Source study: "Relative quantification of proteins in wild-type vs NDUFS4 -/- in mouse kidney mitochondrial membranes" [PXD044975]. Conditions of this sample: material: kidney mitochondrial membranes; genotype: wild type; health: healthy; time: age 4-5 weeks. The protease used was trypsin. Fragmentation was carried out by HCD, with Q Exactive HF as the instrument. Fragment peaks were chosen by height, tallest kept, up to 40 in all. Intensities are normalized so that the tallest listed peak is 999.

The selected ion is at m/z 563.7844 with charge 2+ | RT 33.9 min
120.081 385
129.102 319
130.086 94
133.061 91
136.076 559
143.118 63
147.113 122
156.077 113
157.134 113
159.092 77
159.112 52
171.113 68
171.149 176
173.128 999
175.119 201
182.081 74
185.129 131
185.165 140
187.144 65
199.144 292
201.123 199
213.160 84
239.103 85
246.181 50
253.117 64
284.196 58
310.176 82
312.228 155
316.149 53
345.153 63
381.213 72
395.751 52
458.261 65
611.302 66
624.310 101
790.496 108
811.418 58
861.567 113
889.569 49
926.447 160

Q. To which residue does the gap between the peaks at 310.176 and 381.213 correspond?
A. Peak-to-peak difference 71.037; matches alanine (A), residue mass 71.037.

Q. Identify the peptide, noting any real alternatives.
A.
- SLDSLTEAYK (almost certain)

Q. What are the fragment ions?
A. y1 147.113, y2 310.176, y3 381.213, y5 611.302, y7 811.418, y8 926.447, b2 201.123, b3 316.149, y1-H2O 129.102, y1-NH3 130.086, a2 173.128, immonium Y 136.076

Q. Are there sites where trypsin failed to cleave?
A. No missed sites.

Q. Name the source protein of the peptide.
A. Peroxisomal acyl-coenzyme A oxidase 1 (Acox1, Q9R0H0), residues 479 to 488; the same sequence is also encoded elsewhere (other genes: 2).

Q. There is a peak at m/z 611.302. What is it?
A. For m/z 611.302, the assignment is y5: the last 5 residues (TEAYK), charge 1+.